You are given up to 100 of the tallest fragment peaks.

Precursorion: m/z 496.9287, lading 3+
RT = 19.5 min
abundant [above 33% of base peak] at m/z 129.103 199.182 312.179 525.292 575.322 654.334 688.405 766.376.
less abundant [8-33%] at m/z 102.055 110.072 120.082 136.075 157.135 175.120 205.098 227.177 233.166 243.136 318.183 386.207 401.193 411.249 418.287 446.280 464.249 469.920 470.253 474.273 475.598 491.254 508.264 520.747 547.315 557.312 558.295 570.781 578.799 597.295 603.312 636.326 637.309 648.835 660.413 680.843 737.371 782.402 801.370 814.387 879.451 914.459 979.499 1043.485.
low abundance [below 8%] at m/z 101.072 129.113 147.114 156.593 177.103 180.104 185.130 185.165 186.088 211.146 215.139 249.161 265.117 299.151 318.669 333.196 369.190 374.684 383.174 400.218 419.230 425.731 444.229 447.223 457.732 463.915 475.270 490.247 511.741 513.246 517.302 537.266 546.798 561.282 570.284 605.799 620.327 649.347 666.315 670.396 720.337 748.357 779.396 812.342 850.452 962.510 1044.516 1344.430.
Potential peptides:
1. KGFIEIM[Oxidation]ENVHR | 0.99
PTMs: oxidation on M7
Precursor error: +5.9 ppm
Bonds covered: 10 of 11
Protein: Acetyltransferase (SAMN02745219_01243, A0A1M6ELP2)
Residues: 527-538
Measured neutral mass: 1487.764 Da
Order not shown by the fragments: G2-F3
Assignments: y5 at 654.334; b5 at 575.322; b6 at 688.405; y4 at 525.292; y2 at 312.179; y1 at 175.120; y3 at 411.249; y6 at 801.370; y6-CH4SO at 737.371; parent-CH4SO+++ at 475.598; imm H at 110.072; imm E at 102.055; b4 at 446.280; y8-CH4SO at 979.499; imm F at 120.082; parent-NH3+++ at 491.254; y7 at 914.459; b5-NH3 at 558.295; y5-NH3 at 637.309; internal IE at 243.136; y5-H2O at 636.326; y4-NH3 at 508.264; b11-H2O++ at 648.835; internal GFI at 318.183; y11++ at 680.843; internal GF at 205.098; y6++ at 401.193; b5-H2O at 557.312; a4 at 418.287; a6 at 660.413; y9-NH3++ M+1 at 570.781; y9++ at 578.799; y7++ at 457.732; internal GFIE at 447.223; internal GF-CO at 177.103; y6-CH4SO++ at 369.190; y7-CH4SO at 850.452; y9-NH3++ at 570.284; y2++ at 156.593; y9-CH4SO++ at 546.798; b6-H2O at 670.396; internal IE-CO at 215.139; y5-H2O++ at 318.669; y8-H2O++ at 513.246; imm R at 129.113; y7-CH4SO++ at 425.731; b3 at 333.196

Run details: In terms of species, the sample is from Desulfofundulus sp. TPOSR. Conditions of this sample: strain: TPOSR (DSM 110707); genome: GCF_011393055.1; material: cells; treatment: lactate (20 mM) as electron donor; time: mid-exponential phase. Digestion enzyme: trypsin. Spectra were recorded on Orbitrap Exploris 480 using HCD fragmentation.